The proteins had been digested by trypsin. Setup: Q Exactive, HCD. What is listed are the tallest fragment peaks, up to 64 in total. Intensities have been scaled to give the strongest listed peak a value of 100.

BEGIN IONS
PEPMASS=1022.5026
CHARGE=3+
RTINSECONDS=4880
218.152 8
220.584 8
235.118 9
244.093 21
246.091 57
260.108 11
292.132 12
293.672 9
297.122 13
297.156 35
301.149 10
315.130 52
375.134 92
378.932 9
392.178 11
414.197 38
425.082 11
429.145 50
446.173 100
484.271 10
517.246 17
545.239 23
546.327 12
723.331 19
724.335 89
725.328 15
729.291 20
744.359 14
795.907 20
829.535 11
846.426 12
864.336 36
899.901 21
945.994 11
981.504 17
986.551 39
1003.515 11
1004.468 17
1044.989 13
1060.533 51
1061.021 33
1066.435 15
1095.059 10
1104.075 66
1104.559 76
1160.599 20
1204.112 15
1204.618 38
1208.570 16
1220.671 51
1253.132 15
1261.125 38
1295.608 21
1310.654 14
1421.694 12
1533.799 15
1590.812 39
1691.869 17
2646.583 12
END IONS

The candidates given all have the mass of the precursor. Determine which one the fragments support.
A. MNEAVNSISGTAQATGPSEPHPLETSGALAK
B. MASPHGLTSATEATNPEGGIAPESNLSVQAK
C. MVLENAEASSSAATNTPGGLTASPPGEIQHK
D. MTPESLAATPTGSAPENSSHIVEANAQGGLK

The answer is A, MNEAVNSISGTAQATGPSEPHPLETSGALAK. b and y ions matched: 20 for A, 1 for B, 2 for C and 1 for D.

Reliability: 99%
Assigned peaks: 218.152 (y2); 235.118 (int PH); 244.093 (int NE); 246.091 (b2); 297.122 (int NEA-H2O); 301.149 (int VNS); 315.130 (int NEA); 375.134 (b3); 414.197 (int NEAV); 429.145 (b4-NH3); 446.173 (b4); 517.246 (a5); 545.239 (b5); 546.327 (y6); 729.291 (b7-NH3); 795.907 (y16++); 846.426 (y17++); 945.994 (y19++); 981.504 (y20++); 986.551 (y10); 1060.533 (y22++); 1095.059 (y23-H2O++); 1160.599 (y24++); 1204.112 (y25++); 1204.618 (y25++ isotope); 1220.671 (y12); 1261.125 (y26++); 1295.608 (b26-NH3++); 1310.654 (y27++); 1533.799 (y15); 1590.812 (y16); 1691.869 (y17)